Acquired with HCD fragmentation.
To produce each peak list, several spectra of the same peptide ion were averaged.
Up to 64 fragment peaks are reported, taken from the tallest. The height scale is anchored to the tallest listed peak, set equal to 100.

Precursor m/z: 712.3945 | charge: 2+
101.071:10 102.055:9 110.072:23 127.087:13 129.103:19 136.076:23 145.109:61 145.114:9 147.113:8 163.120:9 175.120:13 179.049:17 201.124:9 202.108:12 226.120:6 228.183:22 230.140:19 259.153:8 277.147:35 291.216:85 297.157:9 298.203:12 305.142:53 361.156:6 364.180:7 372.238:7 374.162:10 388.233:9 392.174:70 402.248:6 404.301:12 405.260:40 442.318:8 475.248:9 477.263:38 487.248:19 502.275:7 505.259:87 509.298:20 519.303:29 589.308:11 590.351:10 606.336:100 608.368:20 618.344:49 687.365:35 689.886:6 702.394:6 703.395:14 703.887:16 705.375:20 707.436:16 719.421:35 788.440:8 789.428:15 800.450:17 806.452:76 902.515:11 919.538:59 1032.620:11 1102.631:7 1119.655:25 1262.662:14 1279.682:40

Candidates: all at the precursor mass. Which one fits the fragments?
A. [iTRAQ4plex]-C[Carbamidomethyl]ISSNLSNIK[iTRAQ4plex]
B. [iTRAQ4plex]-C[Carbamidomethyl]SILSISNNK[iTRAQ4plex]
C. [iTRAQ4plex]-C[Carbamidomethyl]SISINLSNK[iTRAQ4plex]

(B)
Matches among the b and y ions: 6 for A, 14 for B and 10 for C.

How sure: 99%
Assigned peaks:
* 291.22 = y1
* 405.26 = y2
* 519.30 = y3
* 606.34 = y4
* 719.42 = y5
* 806.45 = y6
* 919.54 = y7
* 1032.62 = y8
* 1119.66 = y9
* 305.14 = b1
* 392.17 = b2
* 505.26 = b3
* 618.34 = b4
* 705.38 = b5
* 388.23 = y2-NH3
* 502.28 = y3-NH3
* 589.31 = y4-NH3
* 702.39 = y5-NH3
* 788.44 = y6-H2O
* 789.43 = y6-NH3
* 902.52 = y7-NH3
* 1102.63 = y9-NH3
* 374.16 = b2-H2O
* 487.25 = b3-H2O
* 687.37 = b5-H2O
* 800.45 = b6-H2O
* 277.15 = a1
* 364.18 = a2
* 477.26 = a3
* 590.35 = a4
* 703.40 = prec-H2O 2+
* 703.89 = prec-NH3 2+
* 201.12 = SI internal
* 145.11 = cleaved tag